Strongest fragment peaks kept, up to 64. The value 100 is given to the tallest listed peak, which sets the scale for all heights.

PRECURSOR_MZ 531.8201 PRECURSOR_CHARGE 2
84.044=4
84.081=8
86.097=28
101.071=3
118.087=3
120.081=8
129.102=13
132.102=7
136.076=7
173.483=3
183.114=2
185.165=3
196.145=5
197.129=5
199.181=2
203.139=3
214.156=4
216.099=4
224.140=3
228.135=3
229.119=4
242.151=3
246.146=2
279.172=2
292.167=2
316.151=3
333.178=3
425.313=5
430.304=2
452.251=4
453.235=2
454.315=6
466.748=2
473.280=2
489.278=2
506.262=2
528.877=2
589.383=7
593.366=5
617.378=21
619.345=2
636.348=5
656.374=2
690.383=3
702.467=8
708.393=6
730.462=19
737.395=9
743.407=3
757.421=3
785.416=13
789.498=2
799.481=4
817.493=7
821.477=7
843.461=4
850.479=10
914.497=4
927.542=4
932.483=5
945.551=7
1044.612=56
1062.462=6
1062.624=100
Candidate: RLLAYISQV (confidence 99%)
Formula: C49H83N13O13 | Theoretical neutral mass: 1061.6233 Da | Error: +2.2 ppm | Intensity explained: 30% | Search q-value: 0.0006 | Source protein: Short transient receptor potential channel 4-associated protein (TRPC4AP, Q8TEL6) | Protein positions: 654-662 | Neutral mass: 1061.626 Da | Order not fixed by the main ion series: R1-A4
Fragment annotation: immonium L/I (86.097), b5 (617.378), b6 (730.462), a6 (702.467), b7 (817.493), b8 (945.551), immonium Y (136.076), a5 (589.383), b4 (454.315), immonium Q-NH3 (84.044), b7-H2O (799.481), y2-NH3 (229.119), b8-H2O (927.542), y3-NH3 (316.151), immonium Q (101.071), y3 (333.178), y1 (118.087), y2-H2O (228.135), y2 (246.146), b8++ (473.280), a7 (789.498)

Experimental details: Sample source (organism): Homo sapiens. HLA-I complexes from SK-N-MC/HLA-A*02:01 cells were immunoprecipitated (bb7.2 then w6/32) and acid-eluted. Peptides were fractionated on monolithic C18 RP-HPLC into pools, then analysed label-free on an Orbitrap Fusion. The sample: run type: fraction series; strain: SK-N-MC expressing HLA-A*02:01; material: cells; health: Ewing sarcoma; treatment: untreated; extract: HLA class I peptides (bb7.2 immunoprecipitation); fraction: 6. The peptides went into the measurement without being digested by a protease. Spectrometer: Orbitrap Fusion.